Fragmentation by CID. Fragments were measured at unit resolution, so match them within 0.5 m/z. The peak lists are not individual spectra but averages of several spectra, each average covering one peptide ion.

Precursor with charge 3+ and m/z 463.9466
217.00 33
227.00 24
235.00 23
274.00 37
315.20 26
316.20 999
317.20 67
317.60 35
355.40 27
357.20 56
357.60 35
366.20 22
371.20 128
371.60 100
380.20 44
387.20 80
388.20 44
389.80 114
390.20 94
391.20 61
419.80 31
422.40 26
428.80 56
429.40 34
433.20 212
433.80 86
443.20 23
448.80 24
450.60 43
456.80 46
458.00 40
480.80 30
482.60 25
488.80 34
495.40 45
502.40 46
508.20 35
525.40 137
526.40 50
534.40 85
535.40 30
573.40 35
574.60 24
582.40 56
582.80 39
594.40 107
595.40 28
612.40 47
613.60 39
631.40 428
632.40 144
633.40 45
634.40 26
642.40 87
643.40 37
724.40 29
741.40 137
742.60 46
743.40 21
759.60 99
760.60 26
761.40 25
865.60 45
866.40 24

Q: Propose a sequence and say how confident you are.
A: ILQAVSFPFLVR (near certain)

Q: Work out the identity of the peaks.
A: 316.20 y5++ | 631.40 y5 | 433.20 y7++ | 632.40 y5 isotope | 525.40 b5 | 741.40 b7-H2O | 371.20 b7-H2O++ | 389.80 y6++ | 594.40 b6-H2O | 759.60 b7 | 534.40 y4 | 387.20 y3 | 582.40 y10++ | 526.40 b5 isotope | 612.40 b6 | 742.60 b7-H2O isotope | 865.60 y7 | 535.40 y4 isotope | 760.60 b7 isotope | 866.40 y7 isotope

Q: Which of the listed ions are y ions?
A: y3, y4, y5, y6, y7 and y10.

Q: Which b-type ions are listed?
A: b5, b6 and b7.